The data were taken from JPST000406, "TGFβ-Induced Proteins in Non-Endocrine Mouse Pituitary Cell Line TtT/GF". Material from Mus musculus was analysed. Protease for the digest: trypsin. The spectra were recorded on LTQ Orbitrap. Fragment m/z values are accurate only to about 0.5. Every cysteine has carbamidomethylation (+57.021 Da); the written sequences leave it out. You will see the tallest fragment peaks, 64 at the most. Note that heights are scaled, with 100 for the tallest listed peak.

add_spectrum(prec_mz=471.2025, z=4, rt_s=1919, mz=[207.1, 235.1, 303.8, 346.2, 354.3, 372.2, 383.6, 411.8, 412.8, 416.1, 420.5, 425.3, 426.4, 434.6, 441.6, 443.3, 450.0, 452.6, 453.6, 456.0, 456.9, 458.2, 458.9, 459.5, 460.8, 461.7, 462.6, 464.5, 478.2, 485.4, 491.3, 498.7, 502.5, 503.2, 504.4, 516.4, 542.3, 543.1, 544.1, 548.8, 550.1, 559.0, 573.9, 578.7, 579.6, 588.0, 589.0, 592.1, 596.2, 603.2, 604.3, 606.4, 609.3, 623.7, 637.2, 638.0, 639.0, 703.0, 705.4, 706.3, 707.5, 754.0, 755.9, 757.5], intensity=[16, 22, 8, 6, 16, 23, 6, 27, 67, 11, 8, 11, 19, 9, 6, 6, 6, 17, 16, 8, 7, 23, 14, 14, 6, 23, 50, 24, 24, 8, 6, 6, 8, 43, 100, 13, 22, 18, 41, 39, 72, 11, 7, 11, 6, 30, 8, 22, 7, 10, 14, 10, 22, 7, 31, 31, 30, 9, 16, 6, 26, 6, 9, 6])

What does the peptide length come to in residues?
14 residues in total.

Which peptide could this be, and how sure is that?
AYHPHCFTCVMCHR(+6.02)
P(correct): 0.99
Other possibilities: nothing close

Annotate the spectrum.
207.1 -> a2, 235.1 -> b2, 303.8 -> b5 2+, 372.2 -> b3, 478.2 -> y3, 485.4 -> y7 2+, 504.4 -> y11 3+, 550.1 -> y12 3+, 559.0 -> y8 2+, 588.0 -> b9 2+, 606.4 -> b5, 609.3 -> y4, 637.2 -> b10 2+, 703.0 -> b11 2+, 707.5 -> y10 2+, 755.9 -> y11 2+